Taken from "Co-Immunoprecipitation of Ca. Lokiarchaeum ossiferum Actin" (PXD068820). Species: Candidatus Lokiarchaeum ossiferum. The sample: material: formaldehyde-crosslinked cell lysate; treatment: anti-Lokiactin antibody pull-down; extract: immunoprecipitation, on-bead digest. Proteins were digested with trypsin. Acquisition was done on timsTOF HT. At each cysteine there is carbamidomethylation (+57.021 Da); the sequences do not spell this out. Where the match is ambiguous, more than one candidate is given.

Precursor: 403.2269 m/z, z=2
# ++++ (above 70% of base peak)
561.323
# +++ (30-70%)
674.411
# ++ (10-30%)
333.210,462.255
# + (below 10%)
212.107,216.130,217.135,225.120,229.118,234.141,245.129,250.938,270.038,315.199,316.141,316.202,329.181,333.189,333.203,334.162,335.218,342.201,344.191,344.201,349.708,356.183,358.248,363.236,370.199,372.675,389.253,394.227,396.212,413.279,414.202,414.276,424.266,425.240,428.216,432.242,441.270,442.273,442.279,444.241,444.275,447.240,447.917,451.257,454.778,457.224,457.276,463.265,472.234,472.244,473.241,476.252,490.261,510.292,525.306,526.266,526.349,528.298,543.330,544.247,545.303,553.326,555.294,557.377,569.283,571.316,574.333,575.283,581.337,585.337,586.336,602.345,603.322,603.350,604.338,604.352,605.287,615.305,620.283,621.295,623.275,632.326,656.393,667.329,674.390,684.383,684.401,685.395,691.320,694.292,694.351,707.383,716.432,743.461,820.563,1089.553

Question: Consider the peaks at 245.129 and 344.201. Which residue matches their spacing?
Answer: Peak-to-peak difference 99.072; matches valine (V), residue mass 99.068.

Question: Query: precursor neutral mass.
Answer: 804.439 Da [(m/z − 1.00728) × 2].

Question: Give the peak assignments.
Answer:
234.141  y2
333.210  y3
462.255  y4
561.323  y5
674.411  y6
245.129  b2
344.201  b3
473.241  b4
315.199  y3-18
444.241  y4-18
656.393  y6-18
217.135  a2
316.202  a3
394.227  p-18(2+)
229.118  internal-VE
342.201  internal-LVE
441.270  internal-LVEV

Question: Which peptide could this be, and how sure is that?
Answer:
1. MLVEVSK (0.95)

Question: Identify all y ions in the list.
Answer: y2, y3, y4, y5 and y6.

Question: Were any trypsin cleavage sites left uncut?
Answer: Zero.

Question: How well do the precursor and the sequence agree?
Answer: Calculation gives m/z 403.2280, hence an error of -2.8 ppm.